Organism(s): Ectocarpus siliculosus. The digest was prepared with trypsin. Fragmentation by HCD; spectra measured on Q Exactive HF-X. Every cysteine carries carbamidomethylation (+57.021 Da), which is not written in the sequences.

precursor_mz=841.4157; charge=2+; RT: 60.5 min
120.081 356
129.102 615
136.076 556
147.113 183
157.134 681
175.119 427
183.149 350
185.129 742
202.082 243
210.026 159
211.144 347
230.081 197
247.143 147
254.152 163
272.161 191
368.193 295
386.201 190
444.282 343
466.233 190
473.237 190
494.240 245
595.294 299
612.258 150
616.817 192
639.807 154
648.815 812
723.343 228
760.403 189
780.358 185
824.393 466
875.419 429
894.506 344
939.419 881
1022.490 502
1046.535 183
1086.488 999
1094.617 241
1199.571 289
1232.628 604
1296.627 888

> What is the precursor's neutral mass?
1680.817 Da, found by subtracting 1.00728 from the m/z and multiplying the difference by 2.

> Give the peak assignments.
- y1 +R, 175.119
- y4 +TAM[+15.9949], 494.240
- y5 +T, 595.294
- y6 +Q, 723.343
- y7 +T, 824.393
- y8 +D, 939.419
- y9 +F, 1086.488
- y10 +L, 1199.571
- y11 +P, 1296.627
- y11^2, 648.815
- b2 +AL, 185.129
- b3 +S, 272.161
- b4 +N, 386.201
- y8-64, 875.419
- y9-64, 1022.490
- y11-64, 1232.628
- y11-64^2, 616.817
- y11-18^2, 639.807
- b3-18, 254.152
- b4-18, 368.193
- b5-17, 466.233
- a2, 157.134
- PL-28 internal, 183.149
- SN internal, 202.082
- PL internal, 211.144
- PLFD internal, 473.237
- imm. F, 120.081

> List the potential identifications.
ALSNPLFDTQTTAM[+15.9949]R
Posterior probability: 99%

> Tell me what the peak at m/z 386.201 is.
Peak at m/z 386.201, assigned b4: the first 4 residues (ALSN), charge 1+.

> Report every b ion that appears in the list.
b2, b3 and b4.